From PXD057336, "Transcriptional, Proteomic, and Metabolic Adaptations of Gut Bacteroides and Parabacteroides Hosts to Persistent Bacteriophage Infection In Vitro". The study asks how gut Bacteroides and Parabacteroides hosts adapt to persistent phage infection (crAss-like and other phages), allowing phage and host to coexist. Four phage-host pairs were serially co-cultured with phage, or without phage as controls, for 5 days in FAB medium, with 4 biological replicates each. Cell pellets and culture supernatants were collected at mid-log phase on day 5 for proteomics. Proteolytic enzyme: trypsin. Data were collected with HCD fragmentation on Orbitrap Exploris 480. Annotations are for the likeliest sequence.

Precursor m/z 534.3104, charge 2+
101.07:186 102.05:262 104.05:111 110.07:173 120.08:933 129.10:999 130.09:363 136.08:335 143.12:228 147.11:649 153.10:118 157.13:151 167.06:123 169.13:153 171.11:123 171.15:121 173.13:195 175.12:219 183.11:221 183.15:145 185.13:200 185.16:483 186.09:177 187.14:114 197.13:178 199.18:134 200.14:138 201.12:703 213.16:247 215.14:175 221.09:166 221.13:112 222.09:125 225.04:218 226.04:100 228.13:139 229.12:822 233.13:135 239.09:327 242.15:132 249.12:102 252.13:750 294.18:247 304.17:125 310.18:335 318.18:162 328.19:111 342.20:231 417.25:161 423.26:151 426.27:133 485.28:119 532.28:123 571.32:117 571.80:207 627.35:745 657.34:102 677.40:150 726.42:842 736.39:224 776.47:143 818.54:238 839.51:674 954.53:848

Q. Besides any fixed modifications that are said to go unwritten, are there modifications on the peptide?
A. No, there is none to report.

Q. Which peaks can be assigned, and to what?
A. {"y1": 147.11, "y2": 310.18, "y3": 423.26, "y5": 627.35, "y6": 726.42, "y7": 839.51, "y8": 954.53, "b2": 229.12, "b3": 342.20, "y1-H2O": 129.10, "y1-NH3": 130.09, "a2": 201.12, "internal IV-CO": 185.16, "internal IV": 213.16, "internal VGF": 304.17, "internal GFL": 318.18, "internal DIV": 328.19, "internal IVGF": 417.25, "immonium F": 120.08, "immonium Y": 136.08}

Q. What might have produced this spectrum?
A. IDIVGFLYK
Probability: 0.99
Not ruled out: none close